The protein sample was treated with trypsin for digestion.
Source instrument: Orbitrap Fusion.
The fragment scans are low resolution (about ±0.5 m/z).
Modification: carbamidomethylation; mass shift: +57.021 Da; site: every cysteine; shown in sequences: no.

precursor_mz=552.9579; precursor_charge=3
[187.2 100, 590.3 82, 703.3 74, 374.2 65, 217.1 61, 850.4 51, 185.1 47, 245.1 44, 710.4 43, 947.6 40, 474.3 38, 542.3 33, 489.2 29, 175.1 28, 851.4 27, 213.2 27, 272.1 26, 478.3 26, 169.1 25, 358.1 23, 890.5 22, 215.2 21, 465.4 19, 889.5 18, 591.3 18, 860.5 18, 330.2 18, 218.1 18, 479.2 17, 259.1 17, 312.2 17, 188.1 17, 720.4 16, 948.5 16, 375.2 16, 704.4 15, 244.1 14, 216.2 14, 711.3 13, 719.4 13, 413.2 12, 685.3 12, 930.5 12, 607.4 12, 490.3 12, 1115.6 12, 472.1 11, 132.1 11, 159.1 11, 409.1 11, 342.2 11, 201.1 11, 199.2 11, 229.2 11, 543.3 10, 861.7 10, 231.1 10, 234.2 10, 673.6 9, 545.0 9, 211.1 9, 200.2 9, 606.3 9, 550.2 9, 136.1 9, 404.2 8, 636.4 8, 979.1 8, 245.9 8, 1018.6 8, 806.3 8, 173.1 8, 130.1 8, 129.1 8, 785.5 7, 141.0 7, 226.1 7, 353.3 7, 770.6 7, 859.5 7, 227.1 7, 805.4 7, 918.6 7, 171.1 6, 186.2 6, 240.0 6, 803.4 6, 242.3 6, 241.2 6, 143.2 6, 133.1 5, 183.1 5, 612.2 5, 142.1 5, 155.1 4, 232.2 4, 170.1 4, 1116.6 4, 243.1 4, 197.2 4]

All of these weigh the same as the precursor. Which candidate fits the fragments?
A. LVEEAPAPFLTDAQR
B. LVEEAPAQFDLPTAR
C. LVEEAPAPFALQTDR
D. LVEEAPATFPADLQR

A, that is, LVEEAPAPFLTDAQR. Ion matches (b and y): 16 for A, 10 for B, 11 for C and 9 for D.

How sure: secure
Peak annotations:
y1	175.1
y3	374.2
y4	489.2
y4^2	245.1
y5	590.3
y6	703.3
y7	850.4
y8	947.6
y8^2	474.3
y9	1018.6
y10	1115.6
b2	213.2
b3	342.2
b5	542.3
b7	710.4
b8^2	404.2
y8-NH3	930.5
a2	185.1
y3 M+1	375.2
y4 M+1	490.3
b5 M+1	543.3
y5 M+1	591.3
y6 M+1	704.4
b7 M+1	711.3
y7 M+1	851.4
y8 M+1	948.5
y10 M+1	1116.6